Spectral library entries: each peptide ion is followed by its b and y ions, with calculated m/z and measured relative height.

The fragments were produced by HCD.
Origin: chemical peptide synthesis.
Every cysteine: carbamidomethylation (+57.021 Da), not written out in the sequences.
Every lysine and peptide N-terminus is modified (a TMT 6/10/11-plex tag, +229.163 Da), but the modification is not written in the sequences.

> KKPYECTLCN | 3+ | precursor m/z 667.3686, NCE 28
133.061; 27% = y1
293.091; 67% = y2
294.218; 7% = b1 2+
406.175; 5% = y3
472.847; 19% = b2 2+
507.223; 2% = y4
602.905; 5% = b4 2+
747.441; 13% = b6 2+
797.965; 61% = b7 2+
854.507; 100% = b8 2+
934.523; 27% = b9 2+
1056.412; 4% = y8

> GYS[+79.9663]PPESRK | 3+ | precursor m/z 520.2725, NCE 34
287.192; 2% = b1
310.208; 25% = y3 2+
376.276; 6% = y1
423.256; 4% = y5 2+
450.255; 3% = b2
471.782; 100% = y6 2+
617.253; 1% = b3

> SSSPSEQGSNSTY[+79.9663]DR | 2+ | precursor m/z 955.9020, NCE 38
175.119; 100% = y1
317.202; 39% = b1
404.234; 39% = b2
491.266; 82% = b3
634.223; 8% = y4
675.351; 25% = b5
721.255; 20% = y5
804.394; 48% = b6
835.298; 9% = y6
922.330; 11% = y7
932.452; 29% = b7
979.352; 21% = y8
989.474; 12% = b8
1076.506; 10% = b9
1190.549; 16% = b10
1420.538; 23% = y12
1594.602; 8% = y14
1736.685; 14% = b14

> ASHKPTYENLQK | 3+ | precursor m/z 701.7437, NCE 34
301.207; 18% = b1
376.276; 36% = y1
388.239; 15% = b2
441.782; 100% = b4 2+
504.334; 29% = y2
525.298; 12% = b3
617.418; 14% = y3
622.364; 29% = b7 2+
686.885; 41% = b8 2+
731.461; 38% = y4
743.906; 29% = b9 2+
789.966; 13% = y9 2+
800.448; 15% = b10 2+
858.496; 16% = y10 2+
860.504; 15% = y5
882.556; 15% = b4
902.012; 22% = y11 2+
1221.668; 63% = y8

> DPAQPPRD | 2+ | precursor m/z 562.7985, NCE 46
290.146; 2% = y2
345.197; 58% = b1
387.199; 3% = y3
442.250; 19% = b2
484.251; 19% = y4
513.287; 33% = b3
612.310; 2% = y5
641.346; 28% = b4
683.347; 4% = y6
780.400; 100% = y7

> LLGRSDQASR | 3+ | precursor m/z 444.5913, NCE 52
175.119; 88% = y1
262.151; 23% = y2
333.188; 21% = y3
335.234; 11% = b4 2+
343.254; 100% = b1
378.750; 3% = b5 2+
436.264; 39% = b6 2+
456.338; 28% = b2
461.247; 38% = y4
513.360; 16% = b3
576.274; 5% = y5
663.306; 8% = y6

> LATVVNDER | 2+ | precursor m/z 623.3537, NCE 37
175.119; 30% = y1
304.162; 100% = y2
343.254; 19% = b1
414.291; 14% = b2
419.188; 2% = y3
515.339; 22% = b3
533.231; 2% = y4
614.407; 26% = b4
632.300; 3% = y5
713.476; 15% = b5
731.368; 3% = y6
827.519; 5% = b6
832.416; 7% = y7
903.453; 17% = y8
942.546; 31% = b7
1071.588; 5% = b8

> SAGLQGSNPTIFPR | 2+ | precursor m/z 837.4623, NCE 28
175.119; 22% = y1
272.172; 73% = y2
317.202; 95% = b1
388.239; 78% = b2
419.240; 77% = y3
445.261; 66% = b3
532.324; 16% = y4
558.345; 88% = b4
686.403; 90% = b5
730.425; 87% = y6
743.425; 24% = b6
830.457; 40% = b7
844.468; 28% = y7
944.500; 100% = b8
988.521; 64% = y9
1116.580; 46% = y10
1142.600; 20% = b10
1229.664; 10% = y11
1255.684; 31% = b11
1286.685; 38% = y12
1357.722; 30% = y13
1402.753; 16% = b12

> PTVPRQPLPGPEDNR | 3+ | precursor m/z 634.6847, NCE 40
175.119; 28% = y1
289.162; 100% = y2
315.646; 2% = y5 2+
390.750; 22% = b5 2+
392.683; 4% = y7 2+
404.189; 8% = y3
428.271; 15% = b2
454.779; 8% = b6 2+
503.306; 5% = b7 2+
527.339; 41% = b3
533.231; 1% = y4
559.848; 13% = b8 2+
608.374; 2% = b9 2+
630.284; 5% = y5
636.885; 16% = b10 2+
685.411; 1% = b11 2+
687.306; 8% = y6
688.357; 6% = y12 2+
737.892; 1% = y13 2+
749.933; 5% = b12 2+
780.493; 3% = b5
784.358; 45% = y7
788.416; 3% = y14 2+
807.446; 25% = b13 2+
864.468; 8% = b14 2+
897.442; 4% = y8
994.495; 21% = y9
1118.688; 4% = b8
1122.554; 3% = y10

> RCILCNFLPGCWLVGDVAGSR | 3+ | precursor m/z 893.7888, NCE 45
175.119; 48% = y1
193.639; 3% = b1 2+
262.151; 5% = y2
273.655; 15% = b2 2+
319.172; 8% = y3
330.197; 11% = b3 2+
386.271; 14% = b1
386.739; 12% = b4 2+
390.210; 17% = y4
466.754; 46% = b5 2+
489.278; 95% = y5
523.775; 100% = b6 2+
530.283; 6% = y10 2+
546.302; 3% = b2
597.310; 20% = b7 2+
604.305; 9% = y6
653.852; 4% = b8 2+
659.386; 8% = b3
661.326; 33% = y7
760.395; 33% = y8
772.470; 15% = b4
873.479; 24% = y9
932.501; 8% = b5
1046.544; 49% = b6
1059.558; 14% = y10
1193.612; 15% = b7
1219.589; 4% = y11
1276.610; 9% = y12
1306.696; 5% = b8
1373.663; 23% = y13